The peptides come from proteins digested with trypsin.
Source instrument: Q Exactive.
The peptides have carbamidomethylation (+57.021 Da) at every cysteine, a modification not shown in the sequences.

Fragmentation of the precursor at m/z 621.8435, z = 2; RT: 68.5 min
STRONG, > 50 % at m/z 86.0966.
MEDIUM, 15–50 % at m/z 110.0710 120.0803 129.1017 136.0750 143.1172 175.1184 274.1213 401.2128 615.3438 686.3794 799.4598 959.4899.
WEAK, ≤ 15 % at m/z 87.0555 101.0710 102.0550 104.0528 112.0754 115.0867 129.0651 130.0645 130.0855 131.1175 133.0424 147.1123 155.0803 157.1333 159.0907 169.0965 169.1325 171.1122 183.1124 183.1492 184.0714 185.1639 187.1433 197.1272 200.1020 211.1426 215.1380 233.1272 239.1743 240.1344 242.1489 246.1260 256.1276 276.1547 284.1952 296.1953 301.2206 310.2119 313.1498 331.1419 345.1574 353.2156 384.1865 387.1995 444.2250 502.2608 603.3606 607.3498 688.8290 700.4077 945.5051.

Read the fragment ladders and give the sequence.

The precursor sits at m/z 621.8435 with charge 2+, so the neutral mass is 1241.672 Da.

The y series is read from the C-terminus and starts from water plus a proton (19.018):
y1 175.1184: +156.1006 = R
y3 401.2128: +226.0944 = a gap (could be E + P, in either order)
y4 502.2608: +101.0480 = T
y5 615.3438: +113.0830 = L/I
y6 686.3794: +71.0356 = A
y7 799.4598: +113.0804 = L/I
y8 959.4899: +160.0301 = C(+57.02)
From the end of the y ladder to the whole peptide (MH+): 283.19 = a gap (residues unknown)

b-ion series, N-terminus onward, starting at 1.007 (a proton):
b2 171.1122: +170.1049 = a gap (could be A + V, or G + L/I, in either order)
b3 284.1952: +113.0830 = L/I
b4 444.2250: +160.0298 = C(+57.02)

So far the sequence reads (170.1049 Da)LCLALT(226.0944 Da)R, with masses in place of the unread parts. Any L could be I.

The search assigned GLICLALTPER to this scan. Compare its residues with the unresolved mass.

170.1049: GL, 170.106 by calculation
226.0944: PE, 226.095 by calculation
Calculated mass 1241.680 Da; observed 1241.672 Da.

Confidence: very strong
Matched peaks: 86.0966 [imm(L/I)], 102.0550 [imm(E)], 133.0424 [imm(C(cam))], 143.1172 [a2], 171.1122 [b2], 175.1184 [y1], 187.1433 [internal LT-CO], 197.1272 [internal LT-H2O], 215.1380 [internal LT], 246.1260 [internal IC-CO], 274.1213 [internal IC], 284.1952 [b3], 345.1574 [internal CLA], 384.1865 [y3-NH3], 401.2128 [y3], 444.2250 [b4], 502.2608 [y4], 615.3438 [y5], 686.3794 [y6], 799.4598 [y7], 959.4899 [y8]